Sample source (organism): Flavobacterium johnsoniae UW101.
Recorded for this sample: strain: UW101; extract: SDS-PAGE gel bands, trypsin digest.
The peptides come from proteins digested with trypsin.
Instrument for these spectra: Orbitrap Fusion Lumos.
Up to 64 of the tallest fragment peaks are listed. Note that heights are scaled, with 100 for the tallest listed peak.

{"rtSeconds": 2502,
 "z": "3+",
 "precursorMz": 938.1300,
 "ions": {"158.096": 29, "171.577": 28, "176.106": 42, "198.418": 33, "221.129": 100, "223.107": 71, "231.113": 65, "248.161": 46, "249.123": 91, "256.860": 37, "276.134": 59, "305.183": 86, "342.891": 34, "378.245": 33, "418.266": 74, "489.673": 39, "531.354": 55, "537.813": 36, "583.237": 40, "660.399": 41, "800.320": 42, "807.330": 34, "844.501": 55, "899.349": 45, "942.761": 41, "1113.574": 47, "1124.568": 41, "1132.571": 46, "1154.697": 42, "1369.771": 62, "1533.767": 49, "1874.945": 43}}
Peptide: FTFQM(ox)DNAGLTHSQLM(ox)NAIELIGTK
Match probability: 90%
Precursor error: +3.9 ppm
Intensity explained: 43%
Cleavages seen: 7 of 24
Source protein: Luciferase family protein (Fjoh_3319, A5FEN1)
Species: Flavobacterium johnsoniae
Marked peaks: a2 221.129, b2-H2O 231.113, y2 248.161, b2 249.123, y3 305.183, y4 418.266, y5 531.354, y6 660.399, y8 844.501, y13-CH4SO 1369.771